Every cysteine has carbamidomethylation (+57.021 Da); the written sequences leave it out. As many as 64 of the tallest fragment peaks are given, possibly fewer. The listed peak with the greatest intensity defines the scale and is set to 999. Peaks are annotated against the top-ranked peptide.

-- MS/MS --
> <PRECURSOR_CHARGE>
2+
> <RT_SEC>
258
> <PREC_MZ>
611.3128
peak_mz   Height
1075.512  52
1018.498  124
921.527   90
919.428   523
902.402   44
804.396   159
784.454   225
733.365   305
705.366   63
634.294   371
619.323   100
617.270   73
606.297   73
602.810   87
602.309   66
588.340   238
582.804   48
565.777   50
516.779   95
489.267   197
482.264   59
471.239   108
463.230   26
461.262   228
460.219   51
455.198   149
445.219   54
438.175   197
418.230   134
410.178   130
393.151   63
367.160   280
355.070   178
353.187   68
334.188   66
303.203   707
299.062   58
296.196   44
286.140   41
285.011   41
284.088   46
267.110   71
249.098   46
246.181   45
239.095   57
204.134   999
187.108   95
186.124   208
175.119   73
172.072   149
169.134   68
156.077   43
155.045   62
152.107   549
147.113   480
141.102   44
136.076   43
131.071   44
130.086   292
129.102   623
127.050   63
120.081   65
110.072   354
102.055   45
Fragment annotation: y2 204.134 | y3 303.203 | y1-H2O 129.102 | b8 919.428 | y1 147.113 | b5 634.294 | immonium H 110.072 | b6 733.365 | y1-NH3 130.086 | y6 588.340 | y8²⁺ 461.262 | y7 784.454 | y2-H2O 186.124 | y5 489.267 | b4 438.175 | b7 804.396 | b2 172.072 | y4 418.230 | a4 410.178 | b9 1018.498 | y2-NH3 187.108 | y9-H2O²⁺ 516.779 | parent-H2O²⁺ isotope 602.810 | a5 606.297 | b5-NH3 617.270 | internal EH 267.110 | parent-H2O²⁺ 602.309 | internal HK[+68.0262] 334.188 | a6 705.366 | b2-NH3 155.045 | internal K[+68.0262]VAD 482.264 | internal EHK[+68.0262]-H2O 445.219 | b10 1075.512 | b8²⁺ 460.219 | y10²⁺ 582.804 | b3-NH3 284.088 | internal EH-H2O 249.098 | immonium E 102.055 | b8-NH3 902.402 | internal K[+68.0262]V 296.196 | internal VAD 286.140 | internal EHK[+68.0262] 463.230
Proposed sequence: GNEHK[+68.0262]VADVGK
How sure: almost certain
Mods: crotonylation on K5
Molecular formula: C52H84N16O18
Calculated monoisotopic mass: 1220.6150 Da
Precursor error: -3.2 ppm
Explained intensity: 78%
Protein match: Formate dehydrogenase, nitrate-inducible, cytochrome b556(Fdn) subunit (fdnI, P0AEK8)
Location: 98-108
Taxon: Escherichia coli
Observed mass: 1220.611 Da
Residues whose order the peaks leave open: none

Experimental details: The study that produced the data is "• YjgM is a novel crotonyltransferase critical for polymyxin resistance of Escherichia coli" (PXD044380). The biological material was derived from Escherichia coli. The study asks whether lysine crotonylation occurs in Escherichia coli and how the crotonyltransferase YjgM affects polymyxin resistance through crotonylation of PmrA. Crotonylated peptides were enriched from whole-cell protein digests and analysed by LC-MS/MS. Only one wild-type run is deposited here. Sample conditions: material: whole-cell protein; genotype: wild type; extract: crotonyl-lysine peptide enrichment. Proteins were cut into peptides with trypsin. Instrument used: Q Exactive. Fragmentation used: HCD.